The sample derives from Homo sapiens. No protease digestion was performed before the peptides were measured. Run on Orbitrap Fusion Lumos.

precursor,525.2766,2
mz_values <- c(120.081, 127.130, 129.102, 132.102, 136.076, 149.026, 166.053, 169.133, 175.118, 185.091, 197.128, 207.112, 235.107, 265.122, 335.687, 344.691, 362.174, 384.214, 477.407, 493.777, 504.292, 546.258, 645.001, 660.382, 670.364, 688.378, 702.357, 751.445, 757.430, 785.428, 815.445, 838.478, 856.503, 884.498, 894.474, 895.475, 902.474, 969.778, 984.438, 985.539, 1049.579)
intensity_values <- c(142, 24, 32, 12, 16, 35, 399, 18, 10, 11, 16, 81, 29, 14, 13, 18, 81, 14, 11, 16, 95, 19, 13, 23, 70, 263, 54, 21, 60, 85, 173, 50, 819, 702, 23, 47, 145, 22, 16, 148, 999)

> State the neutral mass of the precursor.
The calculation (m/z − 1.00728) × 2 returns 1048.539 Da.

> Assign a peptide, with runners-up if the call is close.
FSIRPSPVM(+15.99)
How sure: confident, 99%

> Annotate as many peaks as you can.
ion	m/z
F immonium	120.081
y1	166.053
internal PV-CO	169.133
internal PS	185.091
internal PV	197.128
a2	207.112
b2	235.107
y2	265.122
b6-H2O(2+)	335.687
b6(2+)	344.691
y3	362.174
b7-H2O(2+)	384.214
b4	504.292
y5	546.258
a6	660.382
b6-H2O	670.364
b6	688.378
y6	702.357
y7-CH4SO	751.445
a7	757.430
b7	785.428
y7	815.445
y8-CH4SO	838.478
a8	856.503
b8	884.498
y8	902.474

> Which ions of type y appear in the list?
y1, y2, y3, y5, y6, y7 and y8.

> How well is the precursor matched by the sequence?
The error is +1.0 ppm, given a calculated m/z of 525.2761.